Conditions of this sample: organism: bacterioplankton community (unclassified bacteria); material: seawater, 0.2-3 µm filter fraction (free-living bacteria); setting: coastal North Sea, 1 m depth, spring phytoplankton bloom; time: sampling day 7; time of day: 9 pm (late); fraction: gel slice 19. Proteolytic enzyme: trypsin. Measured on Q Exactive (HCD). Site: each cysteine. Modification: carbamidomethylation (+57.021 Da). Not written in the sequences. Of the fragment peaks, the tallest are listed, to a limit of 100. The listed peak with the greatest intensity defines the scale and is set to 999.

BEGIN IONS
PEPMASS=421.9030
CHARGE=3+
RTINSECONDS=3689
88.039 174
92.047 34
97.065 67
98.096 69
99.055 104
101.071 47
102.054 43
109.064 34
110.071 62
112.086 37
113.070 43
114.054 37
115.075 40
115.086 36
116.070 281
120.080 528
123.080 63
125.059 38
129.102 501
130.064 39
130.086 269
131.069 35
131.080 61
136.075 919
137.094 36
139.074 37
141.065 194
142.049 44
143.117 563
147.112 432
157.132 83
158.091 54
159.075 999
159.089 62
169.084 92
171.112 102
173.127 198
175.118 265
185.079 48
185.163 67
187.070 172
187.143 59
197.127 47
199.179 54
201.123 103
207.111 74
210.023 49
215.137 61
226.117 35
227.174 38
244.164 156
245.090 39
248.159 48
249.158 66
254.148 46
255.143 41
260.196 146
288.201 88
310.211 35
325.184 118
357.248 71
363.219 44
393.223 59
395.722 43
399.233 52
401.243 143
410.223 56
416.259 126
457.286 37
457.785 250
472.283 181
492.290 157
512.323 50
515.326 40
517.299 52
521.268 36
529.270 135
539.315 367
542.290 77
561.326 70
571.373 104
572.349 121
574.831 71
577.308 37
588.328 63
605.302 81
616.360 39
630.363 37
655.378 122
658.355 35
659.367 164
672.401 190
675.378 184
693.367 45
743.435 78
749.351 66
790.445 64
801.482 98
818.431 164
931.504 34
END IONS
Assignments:
  88.039 a(1)+
  129.102 y(1)-H2O+
  130.086 y(1)-NH3+
  136.075 Y immonium
  147.112 y(1)+
  159.075 a(2)+
  187.070 b(2)+
  260.196 y(2)+
  399.233 int. K(+14.02)AAN
  401.243 y(7)++
  457.785 y(8)++
  517.299 y(4)+
  539.315 y(9)++
  574.831 y(10)++
  588.328 y(5)+
  658.355 b(6)-H2O+
  659.367 y(6)+
  801.482 y(7)+
Candidates, best first:
1) DAYLK(+14.02)AANE(+14.02)LK [highly likely, 90%]
PTMs: methylation on K5 and methylation on E9
Elemental formula: C57H94N14O18
Precursor error: +0.1 ppm
Matched intensity: 40%
Neutral mass: 1262.687 Da
Stretches of unproven order: N8-E9